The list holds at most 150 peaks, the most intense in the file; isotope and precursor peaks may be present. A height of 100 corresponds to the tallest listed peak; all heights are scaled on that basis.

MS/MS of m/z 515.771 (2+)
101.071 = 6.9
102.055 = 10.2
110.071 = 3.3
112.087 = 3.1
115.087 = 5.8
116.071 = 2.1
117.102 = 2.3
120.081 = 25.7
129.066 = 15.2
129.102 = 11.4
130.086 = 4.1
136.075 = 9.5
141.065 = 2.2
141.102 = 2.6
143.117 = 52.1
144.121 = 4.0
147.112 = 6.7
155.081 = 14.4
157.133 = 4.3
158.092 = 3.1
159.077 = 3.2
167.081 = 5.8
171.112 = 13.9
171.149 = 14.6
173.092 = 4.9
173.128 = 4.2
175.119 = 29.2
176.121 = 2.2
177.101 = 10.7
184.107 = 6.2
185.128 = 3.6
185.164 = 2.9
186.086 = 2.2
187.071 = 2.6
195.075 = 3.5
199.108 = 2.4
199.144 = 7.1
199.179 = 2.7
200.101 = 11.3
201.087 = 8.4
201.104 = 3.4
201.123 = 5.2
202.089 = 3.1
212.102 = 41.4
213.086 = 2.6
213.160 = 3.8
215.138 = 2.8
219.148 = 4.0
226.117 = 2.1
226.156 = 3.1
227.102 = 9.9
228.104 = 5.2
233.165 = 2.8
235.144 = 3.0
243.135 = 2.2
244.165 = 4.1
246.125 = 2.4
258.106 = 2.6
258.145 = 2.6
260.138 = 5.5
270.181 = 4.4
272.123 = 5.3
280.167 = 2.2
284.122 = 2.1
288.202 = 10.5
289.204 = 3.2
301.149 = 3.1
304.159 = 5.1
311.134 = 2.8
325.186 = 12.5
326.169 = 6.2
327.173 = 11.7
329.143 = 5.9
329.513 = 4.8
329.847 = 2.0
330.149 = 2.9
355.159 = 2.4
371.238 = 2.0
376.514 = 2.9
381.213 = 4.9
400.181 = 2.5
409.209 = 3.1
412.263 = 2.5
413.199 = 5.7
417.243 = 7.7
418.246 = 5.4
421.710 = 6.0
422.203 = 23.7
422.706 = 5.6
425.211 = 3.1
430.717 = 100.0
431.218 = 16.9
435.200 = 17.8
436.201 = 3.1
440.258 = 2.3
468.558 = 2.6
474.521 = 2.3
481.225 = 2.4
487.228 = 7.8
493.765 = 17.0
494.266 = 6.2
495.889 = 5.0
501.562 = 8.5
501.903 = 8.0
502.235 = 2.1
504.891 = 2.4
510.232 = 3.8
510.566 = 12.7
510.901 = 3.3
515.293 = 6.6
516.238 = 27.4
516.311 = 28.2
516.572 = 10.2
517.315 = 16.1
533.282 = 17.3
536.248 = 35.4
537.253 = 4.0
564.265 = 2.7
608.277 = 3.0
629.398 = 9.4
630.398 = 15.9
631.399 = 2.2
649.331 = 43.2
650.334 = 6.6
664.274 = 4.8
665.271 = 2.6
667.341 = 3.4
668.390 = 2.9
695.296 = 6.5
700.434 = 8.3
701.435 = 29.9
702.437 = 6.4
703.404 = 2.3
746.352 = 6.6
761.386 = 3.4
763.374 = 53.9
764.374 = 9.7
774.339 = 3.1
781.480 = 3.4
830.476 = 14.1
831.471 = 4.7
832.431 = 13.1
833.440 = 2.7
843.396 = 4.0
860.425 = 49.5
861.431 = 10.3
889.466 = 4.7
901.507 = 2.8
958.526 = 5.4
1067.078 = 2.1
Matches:
1. GLPNLTMER - 99%
Mods: none
Elemental formula: C43H75N13O14S
Calculated monoisotopic mass: 1029.5277 Da
Intensity explained: 44%
Bonds covered: 7 of 8
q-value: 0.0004
Source protein: Fe2OG dioxygenase domain-containing protein (AXG93_4202s1100, A0A176WFT1)
Stretches of unproven order: G1-L2
Interpreted peaks: 102.055 immonium E; 112.087 immonium R-NH3; 143.117 a2; 144.121 a2 iso1; 158.092 y1-NH3; 171.112 b2; 175.119 y1; 176.121 y1 iso1; 184.107 int. PN-CO; 212.102 int. PN; 215.138 int. LT; 304.159 y2; 325.186 int. LPN; 421.710 y7-H2O^2; 422.203 y7-NH3^2; 422.706 y7-NH3^2 iso1; 430.717 y7^2; 431.218 y7^2 iso1; 435.200 y3; 436.201 y3 iso1; 536.248 y4; 537.253 y4 iso1; 649.331 y5; 650.334 y5 iso1; 746.352 y6-NH3; 763.374 y6; 764.374 y6 iso1; 843.396 y7-NH3; 860.425 y7; 861.431 y7 iso1
Probable co-eluting peptide: AGAEALVELR (2+, m/z 514.79): 129.066 b2; 200.101 b3; 288.202 y2; 329.143 b4; 400.181 b5; 417.243 y3; 516.311 y4; 629.398 y5; 700.434 y6

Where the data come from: Organism: Marchantia polymorpha. Sample conditions: run type: fraction series; material: thallus with rhizoids; pooled conditions: Tak-1, Tak-2, Mpfer-1, Mpmri-1; extract: strong cation exchange fractionation; fraction: SCX fraction 7. enzyme=trypsin. Acquired on Q Exactive Plus with HCD.